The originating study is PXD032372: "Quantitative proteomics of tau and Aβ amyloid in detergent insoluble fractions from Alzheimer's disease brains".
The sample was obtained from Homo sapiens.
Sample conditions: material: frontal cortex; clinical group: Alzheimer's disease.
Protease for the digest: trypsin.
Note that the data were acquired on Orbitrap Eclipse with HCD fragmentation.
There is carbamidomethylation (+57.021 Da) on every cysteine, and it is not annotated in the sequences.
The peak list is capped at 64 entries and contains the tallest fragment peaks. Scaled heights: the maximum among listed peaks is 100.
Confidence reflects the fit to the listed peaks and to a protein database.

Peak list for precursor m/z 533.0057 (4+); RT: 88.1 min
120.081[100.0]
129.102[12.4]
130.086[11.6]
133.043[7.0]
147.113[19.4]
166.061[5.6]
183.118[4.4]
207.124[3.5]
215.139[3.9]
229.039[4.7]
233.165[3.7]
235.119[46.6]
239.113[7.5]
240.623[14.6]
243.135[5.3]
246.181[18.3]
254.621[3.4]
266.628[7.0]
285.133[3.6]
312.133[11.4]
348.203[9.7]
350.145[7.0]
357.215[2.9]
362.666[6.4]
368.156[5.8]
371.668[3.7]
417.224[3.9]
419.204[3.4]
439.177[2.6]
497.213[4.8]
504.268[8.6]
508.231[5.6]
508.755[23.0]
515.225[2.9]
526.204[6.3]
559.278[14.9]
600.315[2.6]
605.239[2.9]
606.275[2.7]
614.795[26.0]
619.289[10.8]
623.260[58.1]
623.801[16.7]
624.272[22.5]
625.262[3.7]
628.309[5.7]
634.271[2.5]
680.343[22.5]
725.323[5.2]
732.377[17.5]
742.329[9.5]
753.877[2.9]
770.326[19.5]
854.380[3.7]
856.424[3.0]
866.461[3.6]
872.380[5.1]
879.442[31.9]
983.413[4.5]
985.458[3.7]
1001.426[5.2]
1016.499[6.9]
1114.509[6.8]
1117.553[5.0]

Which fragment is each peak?
120.081 (Imm-F) | 129.102 (y1-18) | 130.086 (y1-17) | 133.043 (Imm-C(cam)) | 147.113 (y1) | 207.124 (a2) | 215.139 (LE-28 internal) | 235.119 (b2) | 239.113 (TH internal) | 243.135 (LE internal) | 246.181 (y2) | 254.621 (b4(2+)) | 285.133 (HF internal) | 312.133 (b5(2+)) | 348.203 (b3) | 350.145 (ETH-18 internal) | 357.215 (y3-18) | 368.156 (ETH internal) | 504.268 (y4) | 508.231 (b4) | 508.755 (y8(2+)) | 515.225 (ETHF internal) | 526.204 (HLCD internal) | 559.278 (y9(2+)) | 614.795 (y10-18(2+)) | 619.289 (y5) | 623.260 (b5) | 623.801 (y10(2+)) | 680.343 (y11(2+)) | 732.377 (y6) | 742.329 (a6) | 753.877 (y12(2+)) | 770.326 (b6) | 879.442 (y7) | 1016.499 (y8) | 1117.553 (y9)

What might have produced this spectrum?
- PHLCDFLETHFLDEEVK	99%

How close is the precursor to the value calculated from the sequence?
Calculation gives m/z 533.0057, hence an error of +0.1 ppm.

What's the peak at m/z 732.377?
The ion y6 gives the peak at m/z 732.377; it corresponds to the last 6 residues (LDEEVK), charge 1+.

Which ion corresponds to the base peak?
The annotation at m/z 120.081 is Imm-F, which stands for the immonium ion of phenylalanine.